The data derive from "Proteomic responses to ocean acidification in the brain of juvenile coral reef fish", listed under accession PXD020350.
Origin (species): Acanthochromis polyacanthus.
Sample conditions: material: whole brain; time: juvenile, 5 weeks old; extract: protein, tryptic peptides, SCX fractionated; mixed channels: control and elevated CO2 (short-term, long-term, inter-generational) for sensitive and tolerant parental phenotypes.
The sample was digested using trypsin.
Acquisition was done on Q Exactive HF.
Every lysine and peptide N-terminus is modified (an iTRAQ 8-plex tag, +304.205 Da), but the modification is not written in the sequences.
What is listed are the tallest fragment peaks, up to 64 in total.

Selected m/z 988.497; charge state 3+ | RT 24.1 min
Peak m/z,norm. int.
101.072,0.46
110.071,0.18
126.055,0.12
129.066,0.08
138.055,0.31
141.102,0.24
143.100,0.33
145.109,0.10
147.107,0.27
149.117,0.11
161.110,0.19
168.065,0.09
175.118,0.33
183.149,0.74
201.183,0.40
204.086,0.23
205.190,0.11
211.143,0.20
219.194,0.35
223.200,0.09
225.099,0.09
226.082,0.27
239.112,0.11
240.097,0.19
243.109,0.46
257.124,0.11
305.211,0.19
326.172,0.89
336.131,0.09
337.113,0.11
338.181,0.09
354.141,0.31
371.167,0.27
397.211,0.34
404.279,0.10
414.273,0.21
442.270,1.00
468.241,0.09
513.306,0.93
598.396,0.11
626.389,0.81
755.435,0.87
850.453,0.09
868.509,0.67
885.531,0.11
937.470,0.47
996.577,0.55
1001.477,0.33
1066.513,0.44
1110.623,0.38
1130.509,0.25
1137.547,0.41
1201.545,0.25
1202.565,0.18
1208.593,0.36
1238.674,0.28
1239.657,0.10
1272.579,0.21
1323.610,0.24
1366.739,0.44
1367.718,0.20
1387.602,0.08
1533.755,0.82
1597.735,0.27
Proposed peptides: {"HAIELQNQQPLDAAESTNTM[+15.9949]LYR": 0.99}
Mods: oxidation on M20
Molecular formula: C119[13C]7H203N36[15N]O43S
Monoisotopic mass: 2962.4761 Da
Intensity explained: 73%
Bond coverage: 16 of 22
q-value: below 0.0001
Observed mass: 2962.469 Da
Stretches of unproven order: P10-L11, S16-L21
Interpreted peaks: 101.072: imm. Q; 110.071: imm. H; 175.118: y1; 183.149: int. PL-CO; 211.143: int. PL; 243.109: int. QN; 257.124: int. QQ; 305.211: intact tag; 326.172: int. PLD; 338.181: y2; 371.167: int. QNQ; 414.273: a1; 442.270: b1; 468.241: int. PLDAA; 513.306: b2; 598.396: a3; 626.389: b3; 755.435: b4; 868.509: b5; 937.470: y8-CH4SO; 996.577: b6; 1001.477: y8; 1066.513: y9-CH4SO; 1110.623: b7; 1130.509: y9; 1137.547: y10-CH4SO; 1201.545: y10; 1208.593: y11-CH4SO; 1238.674: b8; 1272.579: y11; 1323.610: y12-CH4SO; 1366.739: b9; 1387.602: y12; 1533.755: y14-CH4SO; 1597.735: y14